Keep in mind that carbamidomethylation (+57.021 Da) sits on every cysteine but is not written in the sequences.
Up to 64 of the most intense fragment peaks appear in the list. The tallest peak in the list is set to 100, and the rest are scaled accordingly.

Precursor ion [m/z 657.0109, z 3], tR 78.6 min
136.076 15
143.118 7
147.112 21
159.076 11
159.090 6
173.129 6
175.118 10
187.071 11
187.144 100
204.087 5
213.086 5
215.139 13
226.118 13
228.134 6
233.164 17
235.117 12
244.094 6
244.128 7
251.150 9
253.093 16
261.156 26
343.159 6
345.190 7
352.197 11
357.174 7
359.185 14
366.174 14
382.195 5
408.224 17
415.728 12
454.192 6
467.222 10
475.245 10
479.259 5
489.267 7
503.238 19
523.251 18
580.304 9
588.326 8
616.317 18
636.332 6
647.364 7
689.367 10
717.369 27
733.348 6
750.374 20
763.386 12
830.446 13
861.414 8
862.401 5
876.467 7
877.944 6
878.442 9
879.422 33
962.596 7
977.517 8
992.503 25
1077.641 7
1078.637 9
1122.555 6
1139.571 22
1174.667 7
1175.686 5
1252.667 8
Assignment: TIHDLHLFIENIDFNK
Estimated confidence: 99%
Elemental formula: C91H137N23O26 | Theoretical neutral mass: 1968.0105 Da | Precursor mass error: +0.2 ppm | Share of listed intensity explained: 71% | Organism: Homo sapiens
Labelled peaks: 147.112 y1 | 187.144 a2 | 215.139 b2 | 228.134 NI internal | 244.094 EN internal | 244.128 y2-NH3 | 251.150 IH internal | 253.093 HD internal | 261.156 y2 | 343.159 NID internal | 352.197 b3 | 357.174 IEN internal | 359.185 b6++ | 366.174 IHD internal | 408.224 y3 | 415.728 b7++ | 467.222 b4 | 479.259 IHDL internal | 489.267 b8++ | 503.238 HDLH internal | 523.251 y4 | 580.304 b5 | 636.332 y5 | 689.367 a6 | 717.369 b6 | 733.348 y6-NH3 | 750.374 y6 | 830.446 b7 | 861.414 y7-H2O | 862.401 y7-NH3 | 877.944 y14++ | 878.442 y14++ isotope | 879.422 y7 | 977.517 b8 | 992.503 y8 | 1122.555 y9-NH3 | 1139.571 y9 | 1252.667 y10

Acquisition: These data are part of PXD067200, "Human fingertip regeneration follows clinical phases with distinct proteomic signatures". This one is from Homo sapiens. Recorded for this sample: material: wound fluid; clinical group: fingertip amputation wound; treatment: silicone finger cap. For digestion, trypsin was used. Run on Q Exactive HF.